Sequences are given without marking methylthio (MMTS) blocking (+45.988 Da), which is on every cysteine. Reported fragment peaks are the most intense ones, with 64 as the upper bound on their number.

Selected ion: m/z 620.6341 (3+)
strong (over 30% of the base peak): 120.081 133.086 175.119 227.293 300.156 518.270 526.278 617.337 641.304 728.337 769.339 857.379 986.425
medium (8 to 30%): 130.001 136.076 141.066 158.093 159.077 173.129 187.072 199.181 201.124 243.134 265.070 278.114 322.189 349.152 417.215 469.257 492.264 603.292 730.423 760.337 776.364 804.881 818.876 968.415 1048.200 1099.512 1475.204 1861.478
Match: ADLLYNAIEESN[Deamidated]GFFR
Match probability: 99%
Mods: deamidation on N12; Formula: C84H122N20O28; Calculated monoisotopic mass: 1858.8737 Da; Explained intensity: 51%; Cleavages seen: 11 of 15; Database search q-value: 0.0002; Order taken from the database: A1-D2, L4-A7
Marked peaks:
* 120.081 = imm. F
* 136.076 = imm. Y
* 158.093 = y1-NH3
* 159.077 = a2
* 175.119 = y1
* 187.072 = b2
* 243.134 = internal IE
* 278.114 = internal YN
* 300.156 = b3
* 322.189 = y2
* 349.152 = internal YNA
* 469.257 = y3
* 526.278 = y4
* 641.304 = y5
* 728.337 = y6
* 857.379 = y7
* 968.415 = y8-H2O
* 986.425 = y8
* 1099.512 = y9

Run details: The biological source of the sample is Arabidopsis thaliana. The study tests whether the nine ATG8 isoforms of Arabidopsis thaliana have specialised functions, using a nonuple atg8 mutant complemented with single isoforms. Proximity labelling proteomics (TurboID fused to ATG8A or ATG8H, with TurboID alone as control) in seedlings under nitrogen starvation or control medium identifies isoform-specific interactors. Sample details: strain: Col-0; material: seedlings, 7-day-old; extract: streptavidin pull-down of biotinylated proteins, on-bead trypsin digest. Digestion of the proteins employed trypsin. For these measurements the instrument was Orbitrap Exploris 480 and fragmentation was done by HCD.